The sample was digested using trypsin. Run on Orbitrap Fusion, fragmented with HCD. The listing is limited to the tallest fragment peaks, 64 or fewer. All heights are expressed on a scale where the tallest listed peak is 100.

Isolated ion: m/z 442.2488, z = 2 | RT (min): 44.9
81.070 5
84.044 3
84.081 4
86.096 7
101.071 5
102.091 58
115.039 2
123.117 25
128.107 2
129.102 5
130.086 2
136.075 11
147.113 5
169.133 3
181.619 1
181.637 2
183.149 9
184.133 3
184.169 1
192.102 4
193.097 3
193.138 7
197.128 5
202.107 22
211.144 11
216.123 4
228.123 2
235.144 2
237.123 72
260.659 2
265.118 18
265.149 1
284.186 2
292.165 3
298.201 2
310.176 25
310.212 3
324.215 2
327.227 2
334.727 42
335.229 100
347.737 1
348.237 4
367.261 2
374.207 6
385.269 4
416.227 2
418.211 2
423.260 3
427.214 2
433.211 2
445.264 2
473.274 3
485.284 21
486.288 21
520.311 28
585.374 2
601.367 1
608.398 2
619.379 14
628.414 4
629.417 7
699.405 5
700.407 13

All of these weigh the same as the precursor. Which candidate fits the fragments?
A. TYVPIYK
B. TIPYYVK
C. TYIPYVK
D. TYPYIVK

Candidate A: TYVPIYK.

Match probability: 98%
Ion assignments: 147.113: y1; 310.176: y2; 423.260: y3; 520.311: y4; 260.659: y4 2+; 619.379: y5; 265.118: b2; 129.102: y1-H2O; 130.086: y1-NH3; 292.165: y2-H2O; 237.123: a2; 310.212: int. VPI; 374.207: int. PIY; 473.274: int. YVPI; 84.081: imm. K-NH3; 86.096: imm. L/I; 136.075: imm. Y